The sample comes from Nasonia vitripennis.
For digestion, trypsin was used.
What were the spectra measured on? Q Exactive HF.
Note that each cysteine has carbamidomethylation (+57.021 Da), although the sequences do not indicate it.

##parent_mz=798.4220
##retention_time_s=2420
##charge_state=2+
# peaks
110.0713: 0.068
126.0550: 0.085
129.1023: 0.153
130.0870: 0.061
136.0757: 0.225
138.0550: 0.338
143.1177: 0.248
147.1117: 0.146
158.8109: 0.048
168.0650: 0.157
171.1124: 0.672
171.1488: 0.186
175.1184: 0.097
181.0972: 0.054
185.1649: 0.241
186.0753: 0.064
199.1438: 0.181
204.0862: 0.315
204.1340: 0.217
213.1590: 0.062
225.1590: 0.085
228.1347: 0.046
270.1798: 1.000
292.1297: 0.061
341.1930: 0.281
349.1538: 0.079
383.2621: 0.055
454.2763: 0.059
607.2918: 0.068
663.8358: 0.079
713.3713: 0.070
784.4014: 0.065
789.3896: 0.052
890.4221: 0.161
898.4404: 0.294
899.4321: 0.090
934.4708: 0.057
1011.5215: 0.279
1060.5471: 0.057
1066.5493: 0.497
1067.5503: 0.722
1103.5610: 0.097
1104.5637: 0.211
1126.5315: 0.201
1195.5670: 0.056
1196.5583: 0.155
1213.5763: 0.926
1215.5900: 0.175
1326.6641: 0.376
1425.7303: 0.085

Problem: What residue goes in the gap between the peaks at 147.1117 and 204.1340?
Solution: The spacing comes out at 57.0223. That corresponds to glycine (G), residue mass 57.0215.

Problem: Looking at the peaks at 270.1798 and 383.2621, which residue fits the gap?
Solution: Gap of 113.0823 observed, consistent with residue mass 113.0841 for leucine or isoleucine (L/I).

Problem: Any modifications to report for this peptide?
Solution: No modifications to list.

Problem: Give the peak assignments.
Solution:
b3	270.1798
y11	1213.5763
b2	171.1124
y12	1326.6641
y8	898.4404
y3	341.1930
y9	1011.5215
a2	143.1177
int(VI-CO)	185.1649
y2	204.1340
int(VV-CO)	171.1488
int(VV)	199.1438
y11-NH3	1196.5583
y1-H2O	129.1023
y1	147.1117
y13	1425.7303
y12++	663.8358
y13++	713.3713
y11++	607.2918
immonium H	110.0713
y7	784.4014
int(VI)	213.1590
y1-NH3	130.0870
y4	454.2763
y11-H2O	1195.5670
b4	383.2621
int(LN)	228.1347

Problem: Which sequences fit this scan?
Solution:
  AVVISDLNNSEIHGK (confidence 99%)

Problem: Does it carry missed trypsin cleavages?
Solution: No missed cleavages.

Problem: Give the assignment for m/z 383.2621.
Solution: That peak, m/z 383.2621, is b4: the first 4 residues (AVVI), charge 1+.

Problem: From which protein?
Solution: Uncharacterized protein (A0A7M7H5T0), residues 1626 to 1640.

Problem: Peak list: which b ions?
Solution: b2, b3 and b4.